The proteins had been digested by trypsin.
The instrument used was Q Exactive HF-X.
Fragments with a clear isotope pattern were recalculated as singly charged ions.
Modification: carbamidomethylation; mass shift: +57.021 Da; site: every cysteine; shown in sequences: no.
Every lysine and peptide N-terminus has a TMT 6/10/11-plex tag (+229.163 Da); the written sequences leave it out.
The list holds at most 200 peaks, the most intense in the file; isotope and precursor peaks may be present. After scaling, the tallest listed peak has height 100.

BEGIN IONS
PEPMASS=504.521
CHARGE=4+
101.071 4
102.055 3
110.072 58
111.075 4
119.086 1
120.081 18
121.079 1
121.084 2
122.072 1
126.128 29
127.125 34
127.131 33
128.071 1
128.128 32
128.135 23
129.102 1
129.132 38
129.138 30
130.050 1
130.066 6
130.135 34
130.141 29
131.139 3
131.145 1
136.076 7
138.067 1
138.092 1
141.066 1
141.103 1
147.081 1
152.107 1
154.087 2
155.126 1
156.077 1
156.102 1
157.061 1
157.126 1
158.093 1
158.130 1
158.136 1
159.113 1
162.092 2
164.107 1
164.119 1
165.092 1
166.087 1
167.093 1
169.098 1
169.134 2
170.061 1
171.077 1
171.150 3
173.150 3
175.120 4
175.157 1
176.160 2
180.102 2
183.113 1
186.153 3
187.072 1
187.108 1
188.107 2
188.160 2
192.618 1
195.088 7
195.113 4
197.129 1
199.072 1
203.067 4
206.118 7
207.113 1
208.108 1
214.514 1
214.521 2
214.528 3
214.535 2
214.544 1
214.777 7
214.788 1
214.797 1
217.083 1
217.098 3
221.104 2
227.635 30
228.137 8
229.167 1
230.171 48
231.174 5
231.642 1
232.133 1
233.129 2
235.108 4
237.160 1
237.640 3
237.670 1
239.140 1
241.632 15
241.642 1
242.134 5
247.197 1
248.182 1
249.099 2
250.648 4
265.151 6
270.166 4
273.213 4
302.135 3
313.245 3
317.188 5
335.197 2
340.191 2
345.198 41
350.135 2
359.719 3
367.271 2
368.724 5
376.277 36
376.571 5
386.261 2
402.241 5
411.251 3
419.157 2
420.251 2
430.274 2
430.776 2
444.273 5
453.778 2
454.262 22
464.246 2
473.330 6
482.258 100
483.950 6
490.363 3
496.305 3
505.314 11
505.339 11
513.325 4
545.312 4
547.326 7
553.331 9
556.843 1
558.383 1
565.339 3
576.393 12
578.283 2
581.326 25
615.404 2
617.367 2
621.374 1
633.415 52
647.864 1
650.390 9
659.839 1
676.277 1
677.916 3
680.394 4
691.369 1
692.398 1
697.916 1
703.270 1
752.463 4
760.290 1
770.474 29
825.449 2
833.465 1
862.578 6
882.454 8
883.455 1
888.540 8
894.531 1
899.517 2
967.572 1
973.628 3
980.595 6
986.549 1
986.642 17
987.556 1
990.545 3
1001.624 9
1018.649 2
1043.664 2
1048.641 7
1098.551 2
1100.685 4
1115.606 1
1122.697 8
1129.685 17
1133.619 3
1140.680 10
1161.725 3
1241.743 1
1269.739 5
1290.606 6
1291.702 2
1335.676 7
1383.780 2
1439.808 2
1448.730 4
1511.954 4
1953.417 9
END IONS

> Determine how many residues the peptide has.
Its length is 14 residues.

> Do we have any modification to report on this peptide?
Nope.

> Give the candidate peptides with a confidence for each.
  DHVVSDFSEHGSLK (confident, 99%)

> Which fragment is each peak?
ion	m/z
imm E	102.055
imm H	110.072
imm H 13C	111.075
imm F	120.081
imm F 13C	121.084
reporter ion	126.128
reporter ion	127.125
reporter ion	127.131
reporter ion	128.128
reporter ion	128.135
reporter ion	129.132
reporter ion	129.138
reporter ion	130.135
reporter ion	130.141
reporter ion	131.139
reporter ion	131.145
internal VS-CO	159.113
internal HG-CO	167.093
internal VS-H2O	169.098
internal VS	187.108
internal HG	195.088
internal SE-H2O	199.072
internal SD	203.067
internal FS-CO	207.113
internal SE	217.083
internal FS-H2O	217.098
intact tag	230.171
intact tag 13C	231.174
internal FS	235.108
b(2)²⁺	241.632
b(2)²⁺ 13C	242.134
internal VSD	302.135
b(1)	345.198
internal SDF	350.135
y(1)	376.277
a(2)	454.262
b(2)-H2O	464.246
b(2)	482.258
a(3)	553.331
y(3)-H2O	558.383
y(3)	576.393
b(3)	581.326
y(4)-H2O	615.404
y(4)	633.415
b(4)	680.394
y(5)-H2O	752.463
y(5)	770.474
b(6)	882.454
b(6) 13C	883.455
y(6)	899.517
y(7)	986.549
y(7) 13C	987.556
b(8)-H2O	1098.551
y(8)-H2O	1115.606
y(8)	1133.619
y(10)	1335.676

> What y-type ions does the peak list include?
y1, y3, y4, y5, y6, y7, y8 and y10.

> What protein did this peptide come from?
Delta-1-pyrroline-5-carboxylate synthase (ALDH18A1, P54886), residues 768 to 781.

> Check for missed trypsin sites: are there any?
There are none.

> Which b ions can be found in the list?
b1, b2, b3, b4 and b6.